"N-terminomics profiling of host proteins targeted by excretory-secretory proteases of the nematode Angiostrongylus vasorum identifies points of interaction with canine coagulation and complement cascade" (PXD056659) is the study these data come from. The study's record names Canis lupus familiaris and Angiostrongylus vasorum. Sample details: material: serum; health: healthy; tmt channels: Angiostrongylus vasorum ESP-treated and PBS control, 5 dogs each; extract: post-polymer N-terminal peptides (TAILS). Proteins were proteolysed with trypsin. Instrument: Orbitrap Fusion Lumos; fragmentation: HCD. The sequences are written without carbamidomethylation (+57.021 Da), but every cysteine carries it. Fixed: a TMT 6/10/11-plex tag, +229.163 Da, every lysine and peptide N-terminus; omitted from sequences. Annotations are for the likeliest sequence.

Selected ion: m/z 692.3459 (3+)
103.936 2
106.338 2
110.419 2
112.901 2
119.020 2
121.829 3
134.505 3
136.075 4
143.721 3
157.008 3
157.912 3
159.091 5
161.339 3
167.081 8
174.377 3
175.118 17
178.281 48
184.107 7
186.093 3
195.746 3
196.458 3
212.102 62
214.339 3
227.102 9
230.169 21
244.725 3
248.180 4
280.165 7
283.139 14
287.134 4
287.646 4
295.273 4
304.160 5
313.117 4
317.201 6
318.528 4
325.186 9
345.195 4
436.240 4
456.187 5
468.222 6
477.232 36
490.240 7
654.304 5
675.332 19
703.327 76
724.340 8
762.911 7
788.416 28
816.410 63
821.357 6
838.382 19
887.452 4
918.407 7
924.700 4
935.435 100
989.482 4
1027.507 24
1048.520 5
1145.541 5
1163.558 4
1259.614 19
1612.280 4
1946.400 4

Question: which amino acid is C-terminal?
Arginine, written R.

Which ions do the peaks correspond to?
136.075  Y immonium
159.091  W immonium
175.118  y1
184.107  internal-PN-CO
212.102  internal-PN
227.102  internal-PE
230.169  tag ion
283.139  internal-PNA
287.134  y2-NH3
304.160  y2
317.201  b1
325.186  internal-LPN
468.222  y7(2+)
477.232  b2
490.240  y3
675.332  a4
703.327  b4
724.340  y5
788.416  a5
816.410  b5
821.357  y6-NH3
838.382  y6
918.407  y7-NH3
935.435  y7
1027.507  b7
1048.520  y8
1145.541  y9-NH3
1259.614  y10

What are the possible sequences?
SCPELPNIPNAYWER
Match confidence: very strong

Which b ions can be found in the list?
b1, b2, b4, b5 and b7.

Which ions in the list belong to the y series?
y1, y2, y3, y5, y6, y7, y8 and y10.